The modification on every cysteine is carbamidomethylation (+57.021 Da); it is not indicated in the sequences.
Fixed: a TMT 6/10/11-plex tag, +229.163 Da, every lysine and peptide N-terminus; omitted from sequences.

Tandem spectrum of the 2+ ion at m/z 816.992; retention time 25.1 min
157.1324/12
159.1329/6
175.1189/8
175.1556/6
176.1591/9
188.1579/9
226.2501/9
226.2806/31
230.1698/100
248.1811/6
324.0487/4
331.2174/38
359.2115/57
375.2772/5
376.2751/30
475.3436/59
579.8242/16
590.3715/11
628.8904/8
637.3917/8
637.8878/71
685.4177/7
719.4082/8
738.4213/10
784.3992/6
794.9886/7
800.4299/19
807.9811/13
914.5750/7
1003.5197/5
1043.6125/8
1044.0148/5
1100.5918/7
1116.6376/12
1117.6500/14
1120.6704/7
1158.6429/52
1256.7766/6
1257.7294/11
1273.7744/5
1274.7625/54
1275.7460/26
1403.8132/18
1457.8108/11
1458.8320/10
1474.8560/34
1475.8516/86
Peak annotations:
230.1698 → whole tag
331.2174 → a1
359.2115 → b1
376.2751 → y1
475.3436 → y2
579.8242 → b6^2
590.3715 → y3
628.8904 → y7-18^2
637.8878 → y7^2
719.4082 → y4
800.4299 → internal PTKED
807.9811 → precursor-18^2
914.5750 → b4
1043.6125 → b5
1158.6429 → b6
1256.7766 → y7-18
1274.7625 → y7
Assignment: EPTKEDVK, probability 98%
Modifications: only the fixed ones | Formula: C64[13C]12H128N13[15N]3O22 | Calculated mass: 1631.9703 Da | Explained intensity: 59% | Backbone bonds with an ion: 5 of 7 | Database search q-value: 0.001 | Neutral mass: 1631.969 Da | Stretches of unproven order: P2-K4

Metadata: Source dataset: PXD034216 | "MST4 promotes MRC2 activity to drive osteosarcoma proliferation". The sample analysed here came from Homo sapiens. Sample details: strain: SaOS-2; material: osteosarcoma cells; tmt mix: MST4 overexpression and empty vector control, three replicates each. The enzyme used for digestion was trypsin. Peptides were fragmented with HCD and the spectra were recorded on Orbitrap Fusion.